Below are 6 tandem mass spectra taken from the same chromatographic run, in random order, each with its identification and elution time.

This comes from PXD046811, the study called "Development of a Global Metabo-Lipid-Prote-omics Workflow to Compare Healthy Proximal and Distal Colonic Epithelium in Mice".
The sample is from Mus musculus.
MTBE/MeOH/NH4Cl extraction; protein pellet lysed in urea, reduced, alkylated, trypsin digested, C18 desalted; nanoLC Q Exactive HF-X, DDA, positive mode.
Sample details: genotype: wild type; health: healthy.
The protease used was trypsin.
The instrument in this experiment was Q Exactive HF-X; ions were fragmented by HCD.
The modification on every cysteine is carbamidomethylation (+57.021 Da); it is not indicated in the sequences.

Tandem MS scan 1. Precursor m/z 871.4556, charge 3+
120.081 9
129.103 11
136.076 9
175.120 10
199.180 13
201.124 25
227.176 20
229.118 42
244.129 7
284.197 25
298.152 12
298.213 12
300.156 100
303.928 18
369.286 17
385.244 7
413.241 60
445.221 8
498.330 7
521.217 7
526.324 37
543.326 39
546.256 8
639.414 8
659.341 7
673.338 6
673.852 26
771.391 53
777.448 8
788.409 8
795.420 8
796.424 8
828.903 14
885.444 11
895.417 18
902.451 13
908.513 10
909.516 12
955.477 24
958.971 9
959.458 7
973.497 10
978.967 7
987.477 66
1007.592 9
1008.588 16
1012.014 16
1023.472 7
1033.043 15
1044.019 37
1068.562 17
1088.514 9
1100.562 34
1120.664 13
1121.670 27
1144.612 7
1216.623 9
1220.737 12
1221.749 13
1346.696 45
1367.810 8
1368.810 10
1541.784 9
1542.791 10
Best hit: DLAILLGM[+15.9949]LDPVEKDANNMPVTAR
Chance of being right: 99%
Annotation:
300.156 → b(3)
987.477 → y(18)++
413.241 → b(4)
771.391 → y(14)++
229.118 → b(2)
543.326 → y(5)
1044.019 → y(19)++
526.324 → b(5)
1100.562 → y(20)++
284.197 → int LLG
201.124 → a(2)
955.477 → y(9)-H2O
227.176 → int IL
1068.562 → y(20)-CH4SO++
1012.014 → y(19)-CH4SO++
828.903 → y(15)++
199.180 → int IL-CO
902.451 → y(8)
298.213 → int LAI
885.444 → y(16)++
973.497 → y(9)
175.120 → y(1)
1542.791 → y(14) iso1
1541.784 → y(14)
1088.514 → y(10)
1216.623 → y(11)
958.971 → y(17)++
788.409 → y(7)
795.420 → y(22)+++
639.414 → b(6)
385.244 → a(4)
244.129 → int KD
978.967 → y(18)-NH3++
498.330 → a(5)
673.338 → y(12)++
RT: 110.2 min

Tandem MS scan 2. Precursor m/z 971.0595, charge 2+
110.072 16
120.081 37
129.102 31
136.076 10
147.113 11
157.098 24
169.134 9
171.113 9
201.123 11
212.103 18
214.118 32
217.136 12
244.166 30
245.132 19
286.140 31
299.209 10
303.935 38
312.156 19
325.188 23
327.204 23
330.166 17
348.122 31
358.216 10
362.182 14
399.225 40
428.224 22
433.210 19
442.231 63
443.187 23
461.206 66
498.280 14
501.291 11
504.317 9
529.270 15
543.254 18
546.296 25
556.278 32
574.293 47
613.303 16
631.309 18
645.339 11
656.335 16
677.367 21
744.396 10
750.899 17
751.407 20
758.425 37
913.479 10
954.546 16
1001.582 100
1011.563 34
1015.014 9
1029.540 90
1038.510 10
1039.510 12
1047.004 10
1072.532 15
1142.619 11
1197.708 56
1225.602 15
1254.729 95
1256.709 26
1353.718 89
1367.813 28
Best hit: ISEMLLGPVPPGFVFLPK
Chance of being right: 90%
Annotation:
1001.582 → y(9)
1254.729 → y(12)
461.206 → b(4)
1197.708 → y(11)
574.293 → b(5)
120.081 → imm F
556.278 → b(5)-H2O
348.122 → int SEM
129.102 → y(1)-H2O
244.166 → y(2)
1367.813 → y(13)
546.296 → a(5)
312.156 → b(3)-H2O
433.210 → a(4)
330.166 → b(3)
645.339 → int PPGFVF
201.123 → b(2)
501.291 → y(9)++
147.113 → y(1)
358.216 → int MLL
744.396 → b(7)
504.317 → y(4)
RT: 121.7 min

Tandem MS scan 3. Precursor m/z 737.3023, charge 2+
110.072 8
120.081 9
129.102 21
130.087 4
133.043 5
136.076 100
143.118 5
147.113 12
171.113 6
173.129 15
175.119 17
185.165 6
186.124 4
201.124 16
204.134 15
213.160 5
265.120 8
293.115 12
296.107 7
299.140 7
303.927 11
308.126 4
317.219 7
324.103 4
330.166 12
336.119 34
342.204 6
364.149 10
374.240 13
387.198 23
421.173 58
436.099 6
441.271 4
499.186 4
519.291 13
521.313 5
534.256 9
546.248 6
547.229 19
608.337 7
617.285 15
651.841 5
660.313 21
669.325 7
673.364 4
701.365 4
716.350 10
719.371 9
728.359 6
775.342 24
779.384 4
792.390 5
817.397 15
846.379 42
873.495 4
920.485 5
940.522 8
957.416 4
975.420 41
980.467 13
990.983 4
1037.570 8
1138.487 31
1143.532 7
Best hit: DGYYEADLCPDR
Chance of being right: 99%
Annotation:
136.076 → imm Y
846.379 → y(7)
975.420 → y(8)
336.119 → b(3)
1138.487 → y(9)
775.342 → y(6)
387.198 → y(3)
660.313 → y(5)
547.229 → y(4)
175.119 → y(1)
293.115 → int YE
364.149 → int YEA
265.120 → int YE-CO
133.043 → imm C(cam)
957.416 → y(8)-H2O
499.186 → b(4)
308.126 → a(3)
RT: 61.6 min

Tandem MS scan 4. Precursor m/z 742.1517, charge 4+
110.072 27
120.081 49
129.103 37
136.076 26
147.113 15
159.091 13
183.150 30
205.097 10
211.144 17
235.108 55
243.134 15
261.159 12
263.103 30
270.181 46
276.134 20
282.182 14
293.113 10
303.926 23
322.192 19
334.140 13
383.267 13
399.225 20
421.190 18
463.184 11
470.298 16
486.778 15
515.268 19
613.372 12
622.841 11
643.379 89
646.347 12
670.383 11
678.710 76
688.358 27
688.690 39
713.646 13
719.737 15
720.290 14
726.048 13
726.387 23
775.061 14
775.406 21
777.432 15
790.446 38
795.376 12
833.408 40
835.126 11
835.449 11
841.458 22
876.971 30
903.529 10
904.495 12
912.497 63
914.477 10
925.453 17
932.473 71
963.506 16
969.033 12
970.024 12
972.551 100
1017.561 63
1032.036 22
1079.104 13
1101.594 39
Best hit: DFAEKELVPIAAQLDREHLFPTAQVK
Chance of being right: 99%
Annotation:
643.379 → y(6)
678.710 → y(18)+++
932.473 → b(8)
912.497 → y(16)++
1017.561 → y(18)++
235.108 → a(2)
120.081 → imm F
833.408 → b(7)
688.690 → b(18)+++ iso1
790.446 → y(7)
129.103 → y(1)-H2O
876.971 → y(15)++
263.103 → b(2)
183.150 → int PI-CO
110.072 → imm H
688.358 → b(18)+++
726.387 → b(19)+++ iso1
841.458 → y(14)++
1032.036 → b(18)++
515.268 → b(9)++
322.192 → y(6)++
211.144 → int PI
470.298 → int KELV
963.506 → b(17)++
243.134 → int EL
777.432 → y(13)++
147.113 → y(1)
282.182 → int PIA
726.048 → b(19)+++
334.140 → b(3)
261.159 → int LF
969.033 → y(17)++
463.184 → b(4)
903.529 → y(8)
RT: 100.2 min

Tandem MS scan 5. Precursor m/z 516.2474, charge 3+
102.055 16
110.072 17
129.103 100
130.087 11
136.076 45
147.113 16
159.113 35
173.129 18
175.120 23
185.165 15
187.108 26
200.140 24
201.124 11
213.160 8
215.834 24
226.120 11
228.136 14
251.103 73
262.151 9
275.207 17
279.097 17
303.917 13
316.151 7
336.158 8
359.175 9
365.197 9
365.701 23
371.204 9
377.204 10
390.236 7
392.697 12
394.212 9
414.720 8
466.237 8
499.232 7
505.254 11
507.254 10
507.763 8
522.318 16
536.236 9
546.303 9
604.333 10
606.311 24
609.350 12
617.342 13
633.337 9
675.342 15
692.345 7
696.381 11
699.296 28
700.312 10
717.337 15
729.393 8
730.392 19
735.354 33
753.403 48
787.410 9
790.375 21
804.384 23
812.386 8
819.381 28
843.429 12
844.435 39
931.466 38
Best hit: YKEDYIETDDKK
Chance of being right: 99%
Annotation:
129.103 → y(1)-H2O
136.076 → imm Y
735.354 → y(6)
699.296 → b(5)
187.108 → y(3)-NH3++
606.311 → y(5)
275.207 → y(2)
147.113 → y(1)
102.055 → imm E
717.337 → y(6)-H2O
130.087 → y(1)-NH3
536.236 → b(4)
359.175 → y(6)-H2O++
812.386 → b(6)
390.236 → y(3)
RT: 35.6 min

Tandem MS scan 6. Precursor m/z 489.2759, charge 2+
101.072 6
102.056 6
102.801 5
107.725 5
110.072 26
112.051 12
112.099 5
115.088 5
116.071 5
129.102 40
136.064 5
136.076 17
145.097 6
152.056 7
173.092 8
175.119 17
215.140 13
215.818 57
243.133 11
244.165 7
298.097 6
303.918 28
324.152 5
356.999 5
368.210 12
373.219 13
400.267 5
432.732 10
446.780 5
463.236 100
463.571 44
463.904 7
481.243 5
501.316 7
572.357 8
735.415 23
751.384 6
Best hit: IEYAKPTR
Chance of being right: 99%
Annotation:
735.415 → y(6)
175.119 → y(1)
136.076 → imm Y
373.219 → y(3)
215.140 → a(2)
368.210 → y(6)++
243.133 → b(2)
432.732 → y(7)++
572.357 → y(5)
501.316 → y(4)
102.056 → imm E
RT: 28.2 min